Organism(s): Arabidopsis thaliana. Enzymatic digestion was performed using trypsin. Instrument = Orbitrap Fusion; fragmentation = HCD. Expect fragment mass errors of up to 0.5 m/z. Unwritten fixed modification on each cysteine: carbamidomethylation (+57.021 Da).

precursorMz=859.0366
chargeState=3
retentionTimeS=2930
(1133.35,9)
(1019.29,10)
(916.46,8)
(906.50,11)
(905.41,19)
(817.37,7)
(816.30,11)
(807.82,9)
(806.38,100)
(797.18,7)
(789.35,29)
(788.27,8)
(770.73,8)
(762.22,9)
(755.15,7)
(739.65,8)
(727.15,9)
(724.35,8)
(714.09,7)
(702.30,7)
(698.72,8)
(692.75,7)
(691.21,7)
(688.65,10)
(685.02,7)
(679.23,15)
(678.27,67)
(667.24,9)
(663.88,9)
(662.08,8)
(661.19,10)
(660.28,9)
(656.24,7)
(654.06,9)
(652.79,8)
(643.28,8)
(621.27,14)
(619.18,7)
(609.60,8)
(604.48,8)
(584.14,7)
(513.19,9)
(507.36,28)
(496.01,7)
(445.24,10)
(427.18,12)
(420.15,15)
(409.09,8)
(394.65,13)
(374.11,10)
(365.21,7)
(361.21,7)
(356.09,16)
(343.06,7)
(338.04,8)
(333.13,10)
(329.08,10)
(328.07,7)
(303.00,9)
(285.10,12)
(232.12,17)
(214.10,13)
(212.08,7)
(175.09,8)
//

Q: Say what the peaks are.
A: 175.09 (y1) | 232.12 (b3) | 285.10 (b4-18) | 303.00 (b4) | 333.13 (y3) | 356.09 (b5-18) | 374.11 (b5) | 420.15 (y4) | 427.18 (b6-18) | 445.24 (b6) | 507.36 (y5) | 621.27 (y6) | 660.28 (y7-18) | 678.27 (y7) | 679.23 (y7 isotope) | 724.35 (a8) | 788.27 (y8-18) | 789.35 (y8-17) | 806.38 (y8) | 905.41 (y9) | 906.50 (y9 isotope) | 1133.35 (y11)

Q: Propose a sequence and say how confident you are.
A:
1) SGSAAACFGFSGGGNNNNVQGNSSGTR 99%

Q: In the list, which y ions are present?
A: y1, y3, y4, y5, y6, y7, y8, y9 and y11.

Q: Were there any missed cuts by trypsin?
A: It has none.